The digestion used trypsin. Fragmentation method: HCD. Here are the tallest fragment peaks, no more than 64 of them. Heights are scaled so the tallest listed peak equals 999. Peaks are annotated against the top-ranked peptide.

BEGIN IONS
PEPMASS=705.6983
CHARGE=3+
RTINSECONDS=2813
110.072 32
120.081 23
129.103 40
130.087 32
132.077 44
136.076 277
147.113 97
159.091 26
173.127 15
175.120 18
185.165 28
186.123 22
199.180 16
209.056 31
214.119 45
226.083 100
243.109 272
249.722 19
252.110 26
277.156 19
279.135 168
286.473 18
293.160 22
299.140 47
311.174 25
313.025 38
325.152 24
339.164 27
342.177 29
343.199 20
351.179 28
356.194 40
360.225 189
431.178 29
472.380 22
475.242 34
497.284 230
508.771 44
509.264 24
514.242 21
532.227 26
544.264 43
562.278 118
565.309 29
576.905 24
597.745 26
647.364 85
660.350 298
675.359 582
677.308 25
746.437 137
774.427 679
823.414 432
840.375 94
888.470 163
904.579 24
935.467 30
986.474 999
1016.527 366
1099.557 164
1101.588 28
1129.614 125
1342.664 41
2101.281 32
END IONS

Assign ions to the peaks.
147.113 y1 +K; 360.225 y3 +NV; 497.284 y4 +H; 660.350 y5 +Y; 823.414 y6 +Y; 986.474 y7 +Y; 1099.557 y8 +I; 475.242 b4; 562.278 b5 +S; 675.359 b6 +L; 774.427 b7 +V; 888.470 b8 +N; 1016.527 b9 +Q; 508.771 b9^2+; 1129.614 b10 +I; 565.309 b10^2+; 935.467 b15^2+; 129.103 y1-18; 130.087 y1-17; 343.199 y3-17; 544.264 b5-18; 647.364 a6; 746.437 a7; 186.123 internal-VN-28; 214.119 internal-VN; 243.109 internal-NQ; 252.110 internal-HN; 277.156 internal-IY; 342.177 internal-VNQ; 351.179 internal-HNV; 356.194 internal-NQI; 514.242 internal-YHNV; 110.072 H immonium; 120.081 F immonium; 136.076 Y immonium

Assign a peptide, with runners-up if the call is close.
#1 RNGFSLVNQIYYYHNVK (99%)

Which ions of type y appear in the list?
y1, y3, y4, y5, y6, y7 and y8.